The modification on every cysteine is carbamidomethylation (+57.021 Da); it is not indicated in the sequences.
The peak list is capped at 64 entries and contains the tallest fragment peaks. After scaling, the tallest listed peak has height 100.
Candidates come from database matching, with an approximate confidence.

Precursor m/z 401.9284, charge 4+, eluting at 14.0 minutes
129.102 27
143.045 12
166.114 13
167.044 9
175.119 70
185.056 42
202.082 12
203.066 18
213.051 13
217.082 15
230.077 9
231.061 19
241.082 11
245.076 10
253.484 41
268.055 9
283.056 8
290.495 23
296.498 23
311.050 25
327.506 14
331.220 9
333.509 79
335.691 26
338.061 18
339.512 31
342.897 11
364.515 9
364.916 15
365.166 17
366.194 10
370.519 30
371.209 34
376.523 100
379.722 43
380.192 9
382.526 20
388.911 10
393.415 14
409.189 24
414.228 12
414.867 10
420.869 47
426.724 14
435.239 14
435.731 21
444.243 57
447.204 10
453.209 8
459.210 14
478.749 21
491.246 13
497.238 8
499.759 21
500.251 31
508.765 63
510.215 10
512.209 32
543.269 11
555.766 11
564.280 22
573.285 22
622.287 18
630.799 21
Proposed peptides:
1. NDDDEEEAARERR, 0.99
PTMs: none
Calculated mass: 1603.6823 Da
Bond coverage: 8 of 12
Protein: Caldesmon (CALD1, Q05682)
Location: 30-42
Stretches of unproven order: N1-D2, A8-E11
Matched peaks:
- 166.114: y2++
- 175.119: y1
- 202.082: a2
- 203.066: DD-CO internal
- 213.051: b2-NH3
- 217.082: DE-CO internal
- 230.077: b2
- 231.061: DD internal
- 245.076: DE internal
- 253.484: y6+++
- 296.498: y7+++
- 331.220: y2
- 335.691: y5-NH3++
- 339.512: y8+++
- 371.209: y6-NH3++
- 379.722: y6++
- 382.526: y9+++
- 420.869: y10+++
- 435.239: y7-H2O++
- 435.731: y7-NH3++
- 444.243: y7++
- 459.210: y11+++
- 499.759: y8-H2O++
- 500.251: y8-NH3++
- 508.765: y8++
- 564.280: y9-H2O++
- 573.285: y9++
- 622.287: y10-NH3++
- 630.799: y10++

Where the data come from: The sample analysed here came from Homo sapiens. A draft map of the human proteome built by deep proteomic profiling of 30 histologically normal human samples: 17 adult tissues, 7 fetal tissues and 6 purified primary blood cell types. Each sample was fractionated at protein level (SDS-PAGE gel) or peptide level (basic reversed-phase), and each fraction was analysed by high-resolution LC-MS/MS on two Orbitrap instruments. Sample conditions: clinical group: histologically normal; time: fetal; material: gut; extract: basic reversed-phase peptide fractionation; method: basic reversed-phase fractionation, LTQ Orbitrap Elite; fraction: 15. Digest: trypsin. Fragmentation: HCD.